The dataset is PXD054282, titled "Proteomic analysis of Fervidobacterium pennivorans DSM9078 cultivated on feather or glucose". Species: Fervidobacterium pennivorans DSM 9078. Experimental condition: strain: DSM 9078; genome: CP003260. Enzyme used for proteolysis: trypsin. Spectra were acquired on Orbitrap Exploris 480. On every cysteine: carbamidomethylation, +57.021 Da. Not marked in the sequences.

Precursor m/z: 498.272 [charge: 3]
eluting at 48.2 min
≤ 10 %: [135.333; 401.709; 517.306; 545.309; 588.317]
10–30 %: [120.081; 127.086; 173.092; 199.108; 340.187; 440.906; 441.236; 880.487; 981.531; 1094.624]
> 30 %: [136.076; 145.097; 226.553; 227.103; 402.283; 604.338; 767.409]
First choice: ATPELTLYSDVRK
Estimated confidence: 99%
PTMs: none
Formula: C66H109N17O22
Theoretical neutral mass: 1491.7933 Da
Cleavages seen: 8 of 12
Taxon: Fervidobacterium pennivorans
Measured neutral mass: 1491.794 Da
Residues the ladder does not order: A1-T2, P3-E4, V11-K13
Fragment ions:
136.076  immonium Y
145.097  a2
173.092  b2
199.108  int(TP)
227.103  int(PE)
340.187  int(PEL)
402.283  y3
440.906  y11+++
441.236  int(TPEL)
517.306  y4
604.338  y5
767.409  y6
880.487  y7
981.531  y8
1094.624  y9